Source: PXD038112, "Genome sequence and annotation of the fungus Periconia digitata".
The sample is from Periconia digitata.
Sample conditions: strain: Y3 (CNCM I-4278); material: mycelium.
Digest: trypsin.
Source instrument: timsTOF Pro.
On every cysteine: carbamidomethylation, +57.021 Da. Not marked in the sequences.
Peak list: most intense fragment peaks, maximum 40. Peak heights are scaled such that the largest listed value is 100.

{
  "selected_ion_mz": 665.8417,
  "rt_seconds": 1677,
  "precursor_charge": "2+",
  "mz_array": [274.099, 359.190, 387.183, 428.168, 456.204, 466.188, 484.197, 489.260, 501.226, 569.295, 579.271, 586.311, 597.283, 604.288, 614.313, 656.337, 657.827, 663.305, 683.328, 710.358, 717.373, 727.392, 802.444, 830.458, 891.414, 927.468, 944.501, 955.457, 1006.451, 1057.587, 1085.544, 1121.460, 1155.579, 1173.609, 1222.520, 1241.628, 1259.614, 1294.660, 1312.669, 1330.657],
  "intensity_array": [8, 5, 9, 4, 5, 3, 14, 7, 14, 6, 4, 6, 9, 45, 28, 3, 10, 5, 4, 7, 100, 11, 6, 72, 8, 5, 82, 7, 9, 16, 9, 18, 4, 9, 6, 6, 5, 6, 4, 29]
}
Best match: ASDLNLIDEAAAK
Match confidence: secure, 99%
Mods: none | Calculated mass: 1329.6776 Da | Intensity explained: 74% | Protein match: Small ribosomal subunit protein uS5m (PDIGIT_LOCUS910, A0A9W4U3X3) | Location: 47-59 | Taxon: Periconia digitata | Order not fixed by the main ion series: S2-D3, E9-K13
Matched peaks:
274.099,b3
359.190,y7++
387.183,b4
484.197,b5-NH3
489.260,y5
501.226,b5
586.311,a6
597.283,b6-NH3
604.288,y6
614.313,b6
710.358,b7-NH3
717.373,y7
727.392,b7
830.458,y8
927.468,y9-NH3
944.501,y9
1057.587,y10
1155.579,y11-NH3
1241.628,y12-H2O
1259.614,y12